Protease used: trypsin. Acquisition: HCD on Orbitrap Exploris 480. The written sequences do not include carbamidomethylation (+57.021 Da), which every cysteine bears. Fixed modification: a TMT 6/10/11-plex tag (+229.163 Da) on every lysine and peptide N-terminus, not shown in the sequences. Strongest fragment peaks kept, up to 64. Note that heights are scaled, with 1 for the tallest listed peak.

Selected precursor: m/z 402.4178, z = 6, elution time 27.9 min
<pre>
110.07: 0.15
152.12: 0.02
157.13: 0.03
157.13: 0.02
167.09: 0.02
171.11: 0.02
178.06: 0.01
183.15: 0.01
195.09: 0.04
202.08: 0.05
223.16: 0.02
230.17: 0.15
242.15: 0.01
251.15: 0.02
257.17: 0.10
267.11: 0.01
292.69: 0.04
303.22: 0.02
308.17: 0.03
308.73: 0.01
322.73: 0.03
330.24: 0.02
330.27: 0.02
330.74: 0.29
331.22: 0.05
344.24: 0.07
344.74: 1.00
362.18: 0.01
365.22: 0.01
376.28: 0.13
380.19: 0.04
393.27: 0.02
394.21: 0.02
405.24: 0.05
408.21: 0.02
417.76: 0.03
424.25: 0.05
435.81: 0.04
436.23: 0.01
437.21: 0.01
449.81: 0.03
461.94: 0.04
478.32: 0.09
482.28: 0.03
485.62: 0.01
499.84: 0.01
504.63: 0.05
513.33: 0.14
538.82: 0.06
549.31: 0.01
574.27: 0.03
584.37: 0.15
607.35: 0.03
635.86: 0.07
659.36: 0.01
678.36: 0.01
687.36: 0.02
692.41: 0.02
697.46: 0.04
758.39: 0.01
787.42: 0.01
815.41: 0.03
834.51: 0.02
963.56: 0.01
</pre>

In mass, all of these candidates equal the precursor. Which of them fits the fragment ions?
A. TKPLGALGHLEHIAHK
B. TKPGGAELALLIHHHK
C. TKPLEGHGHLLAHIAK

Best fit: A

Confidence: 99%
Matched peaks: immonium H (110.07); internal GH-CO (167.09); internal LG (171.11); internal GH (195.09); internal HL-CO (223.16); intact tag (230.17); internal LGA (242.15); internal HL (251.15); y2²⁺ (257.17); internal EH (267.11); y3²⁺ (292.69); a1 (303.22); internal LGH (308.17); b1 (331.22); b2²⁺ (344.74); internal HLE-H2O (362.18); y1 (376.28); internal HLE (380.19); b3²⁺ (393.27); y8³⁺ (405.24); y5²⁺ (417.76); y9³⁺ (424.25); internal GHLE (437.21); b4²⁺ (449.81); y10³⁺ (461.94); b5²⁺ (478.32); y6²⁺ (482.28); y11³⁺ (485.62); y12³⁺ (504.63); y2 (513.33); y7²⁺ (538.82); y3 (584.37); y8²⁺ (607.35); y9²⁺ (635.86); y10²⁺ (692.41); y4 (697.46); y5 (834.51); y6 (963.56)